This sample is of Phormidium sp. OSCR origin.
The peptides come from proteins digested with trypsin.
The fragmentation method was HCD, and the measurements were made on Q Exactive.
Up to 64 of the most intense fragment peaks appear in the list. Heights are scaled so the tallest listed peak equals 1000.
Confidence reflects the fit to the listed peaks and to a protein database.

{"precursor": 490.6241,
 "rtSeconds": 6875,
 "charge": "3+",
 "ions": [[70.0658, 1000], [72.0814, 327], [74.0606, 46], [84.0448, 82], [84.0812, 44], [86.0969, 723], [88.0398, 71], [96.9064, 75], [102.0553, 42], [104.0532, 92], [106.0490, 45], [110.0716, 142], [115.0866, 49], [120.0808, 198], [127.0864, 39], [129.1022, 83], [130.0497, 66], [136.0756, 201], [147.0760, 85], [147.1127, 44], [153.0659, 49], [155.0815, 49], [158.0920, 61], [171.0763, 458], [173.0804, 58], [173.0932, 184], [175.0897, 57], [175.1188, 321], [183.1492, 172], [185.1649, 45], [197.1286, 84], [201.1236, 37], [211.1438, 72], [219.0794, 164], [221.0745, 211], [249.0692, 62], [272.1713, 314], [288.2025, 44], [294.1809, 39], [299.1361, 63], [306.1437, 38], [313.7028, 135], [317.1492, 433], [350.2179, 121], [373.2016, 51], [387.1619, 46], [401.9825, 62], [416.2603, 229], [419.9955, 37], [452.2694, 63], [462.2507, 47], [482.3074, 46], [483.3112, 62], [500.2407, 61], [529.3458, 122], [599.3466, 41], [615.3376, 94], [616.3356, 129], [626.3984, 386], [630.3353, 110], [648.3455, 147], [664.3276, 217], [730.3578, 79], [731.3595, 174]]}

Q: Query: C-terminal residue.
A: Arginine, symbol R.

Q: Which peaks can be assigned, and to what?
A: 70.0658: immonium P; 72.0814: immonium V; 86.0969: immonium L/I; 110.0716: immonium H; 158.0920: y1-NH3; 175.1188: y1; 183.1492: internal PL-CO; 185.1649: a2; 197.1286: internal PV; 211.1438: internal PL; 288.2025: y2; 294.1809: internal PVP; 299.1361: internal PNS; 313.7028: y6++; 350.2179: b3; 373.2016: b7++; 416.2603: y4; 529.3458: y5; 626.3984: y6; 630.3353: b6-H2O; 648.3455: b6

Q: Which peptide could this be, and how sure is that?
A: VLHPNSPVPLAGLR 99%

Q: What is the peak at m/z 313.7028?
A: The peak at m/z 313.7028 is y6++: the last 6 residues (PLAGLR), charge 2+.

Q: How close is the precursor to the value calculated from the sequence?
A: -0.7 ppm, based on a calculated m/z of 490.6244.

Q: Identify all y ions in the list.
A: y1, y2, y4, y5 and y6.